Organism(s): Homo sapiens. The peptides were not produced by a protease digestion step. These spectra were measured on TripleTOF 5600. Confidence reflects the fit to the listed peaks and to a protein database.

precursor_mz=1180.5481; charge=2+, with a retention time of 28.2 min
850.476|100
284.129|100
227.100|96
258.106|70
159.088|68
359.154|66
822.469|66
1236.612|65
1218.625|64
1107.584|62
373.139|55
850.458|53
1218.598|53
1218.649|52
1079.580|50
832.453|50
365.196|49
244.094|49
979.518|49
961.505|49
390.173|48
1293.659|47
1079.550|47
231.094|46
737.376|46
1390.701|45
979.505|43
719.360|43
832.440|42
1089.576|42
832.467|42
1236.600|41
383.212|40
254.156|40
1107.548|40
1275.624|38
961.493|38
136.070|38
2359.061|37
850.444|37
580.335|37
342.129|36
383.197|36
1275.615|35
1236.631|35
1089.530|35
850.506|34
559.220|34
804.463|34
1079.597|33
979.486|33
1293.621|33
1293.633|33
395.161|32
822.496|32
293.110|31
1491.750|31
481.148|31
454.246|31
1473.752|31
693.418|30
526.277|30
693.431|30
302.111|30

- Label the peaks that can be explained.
  227.100: b2 +EP | 383.197: b3 +R | 454.246: b4 +A | 737.376: b6 +PW | 850.458: b7 +I | 979.505: b8 +E | 1107.548: b9 +Q | 1236.600: b10 +E | 1293.621: b11 +G | 1390.701: b12 +P | 231.094: y2-H2O | 359.154: y3-H2O | 365.196: b3-H2O | 719.360: b6-H2O | 832.440: b7-H2O | 961.493: b8-H2O | 1089.530: b9-H2O | 1218.598: b10-H2O | 1275.615: b11-H2O | 822.469: a7 | 1079.550: a9 | 284.129: internal-EGP | 373.139: internal-DQE | 559.220: internal-WDQE

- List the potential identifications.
  EPRAPWIEQEGPEYWDQET
Chance of being right: 99%

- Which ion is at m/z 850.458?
  The peak at m/z 850.458 is the ion b7, which here means the first 7 residues (EPRAPWI), charge 1+.

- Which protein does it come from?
  HLA class I histocompatibility antigen, A alpha chain (HLA-A, P04439), residues 70 to 88.